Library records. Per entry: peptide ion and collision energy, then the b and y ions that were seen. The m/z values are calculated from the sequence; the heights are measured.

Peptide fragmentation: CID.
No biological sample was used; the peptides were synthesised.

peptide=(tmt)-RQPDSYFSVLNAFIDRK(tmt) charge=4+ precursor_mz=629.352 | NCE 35
266.69 18 y2(2+)
306.19 2 b3(2+)
363.71 100 b4(2+)
376.28 8 y1
386.27 4 b1
407.22 5 b5(2+)
454.28 2 y5(2+)
488.76 6 b6(2+)
489.80 6 y6(2+)
513.63 1 y11(3+)
514.33 2 b2
532.38 7 y2
546.82 10 y7(2+)
562.29 10 b7(2+)
597.00 9 y13(3+)
605.81 10 b8(2+)
611.38 5 b3
647.40 2 y3
652.90 7 y9(2+)
711.88 8 b10(2+)
713.71 6 b16(3+)
726.41 2 b4
760.49 2 y4
768.90 10 b11(2+)
769.95 17 y11(2+)
804.42 8 b12(2+)
813.44 1 b5
851.48 5 y12(2+)
877.96 4 b13(2+)
895.00 58 y13(2+)
907.56 1 y5
934.50 2 b14(2+)
976.50 2 b6
978.59 1 y6
992.01 22 b15(2+)
1001.04 6 y15(2+)
1092.64 1 y7
1205.72 1 y8

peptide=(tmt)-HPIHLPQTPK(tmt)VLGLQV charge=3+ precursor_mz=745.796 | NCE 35
246.14 3 y2
357.72 33 b4(2+)
359.23 1 y3
367.23 16 b1
414.26 28 b5(2+)
416.25 1 y4
462.78 4 b6(2+)
464.28 3 b2
526.81 13 b7(2+)
529.33 6 y5
541.86 6 y8(2+)
577.37 36 b3
592.38 6 y9(2+)
628.40 9 y6
656.41 3 y10(2+)
704.94 90 y11(2+)
714.42 59 b4
761.48 17 y12(2+)
804.49 10 b10(2+)
827.51 100 b5
830.01 9 y13(2+)
854.03 25 b11(2+)
910.57 20 b12(2+)
935.08 14 y15(2+)
939.08 9 b13(2+)
985.66 3 y7
995.62 39 b14(2+)
1052.62 1 b7
1059.65 1 b15(2+)
1082.71 32 y8
1153.67 1 b8
1183.76 10 y9
1311.82 3 y10
1408.87 22 y11

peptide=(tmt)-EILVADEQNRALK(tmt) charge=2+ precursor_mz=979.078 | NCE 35
359.21 34 b1
376.28 16 y1
472.30 41 b2
479.80 2 y6(2+)
489.36 7 y2
544.32 28 y7(2+)
560.40 11 y3
585.38 63 b3
601.84 2 y8(2+)
637.36 4 y9(2+)
684.45 45 b4
686.89 3 y10(2+)
699.38 8 b10(2+)
716.50 6 y4
734.90 4 b11(2+)
743.43 5 y11(2+)
755.49 20 b5
791.44 10 b12(2+)
799.97 45 y12(2+)
830.54 7 y5
870.51 98 b6
958.60 20 y6
999.56 10 b7
1087.64 100 y7
1127.61 4 b8
1202.67 23 y8
1241.66 4 b9
1273.71 50 y9
1372.77 29 y10
1397.76 5 b10
1468.80 6 b11
1485.86 22 y11
1581.88 13 b12
1598.94 13 y12

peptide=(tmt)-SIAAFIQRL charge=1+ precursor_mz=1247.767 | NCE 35
416.26 2 y3
430.29 15 b2
501.32 33 b3
529.35 2 y4
572.36 59 b4
676.41 4 y5
719.43 100 b5
747.45 6 y6
818.49 7 y7
832.51 73 b6
931.57 6 y8
960.57 56 b7
1116.67 71 b8